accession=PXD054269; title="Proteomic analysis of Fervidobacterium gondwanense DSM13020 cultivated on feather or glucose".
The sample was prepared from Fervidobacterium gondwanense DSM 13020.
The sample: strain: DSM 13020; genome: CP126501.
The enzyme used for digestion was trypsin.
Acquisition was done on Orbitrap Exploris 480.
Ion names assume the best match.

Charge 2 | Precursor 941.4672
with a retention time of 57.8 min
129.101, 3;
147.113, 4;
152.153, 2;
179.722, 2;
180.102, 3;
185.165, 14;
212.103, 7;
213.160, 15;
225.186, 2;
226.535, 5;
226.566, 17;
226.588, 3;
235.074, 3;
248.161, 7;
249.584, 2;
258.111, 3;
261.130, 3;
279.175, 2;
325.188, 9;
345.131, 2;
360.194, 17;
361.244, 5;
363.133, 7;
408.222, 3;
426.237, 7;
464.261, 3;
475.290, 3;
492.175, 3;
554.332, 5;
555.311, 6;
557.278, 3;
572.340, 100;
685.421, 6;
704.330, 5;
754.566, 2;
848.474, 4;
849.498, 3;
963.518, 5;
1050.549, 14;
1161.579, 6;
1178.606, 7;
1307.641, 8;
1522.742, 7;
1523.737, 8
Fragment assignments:
y1-H2O: 129.10
y1: 147.11
a2: 185.17
internal PN: 212.10
b2: 213.16
internal M[Oxidation]S: 235.07
y2: 248.16
internal QE: 258.11
internal IPN: 325.19
b3: 360.19
y3: 361.24
internal M[Oxidation]SQ: 363.13
internal PNLT: 426.24
y4: 475.29
internal M[Oxidation]SQE: 492.18
y5-H2O: 554.33
y5-NH3: 555.31
b5-H2O: 557.28
y5: 572.34
y6: 685.42
b6: 704.33
y8: 963.52
y9: 1050.55
y10-NH3: 1161.58
y10: 1178.61
y11: 1307.64
y13: 1522.74
y13 13C: 1523.74
First choice: VIM[Oxidation]SQEQSDYIPNLTK
Est. probability: 99%
Elemental formula: C81H132N20O29S; Monoisotopic mass: 1880.9190 Da; Precursor error: +0.5 ppm; Intensity explained: 83%; Protein match: Nucleoside-binding protein (SAMN02745226_00224, A0A1M7RVM2); Protein positions: 57-72; Organism: Fervidobacterium gondwanense; Order not fixed by the main ion series: V1-I2, S4-Q5, D9-Y10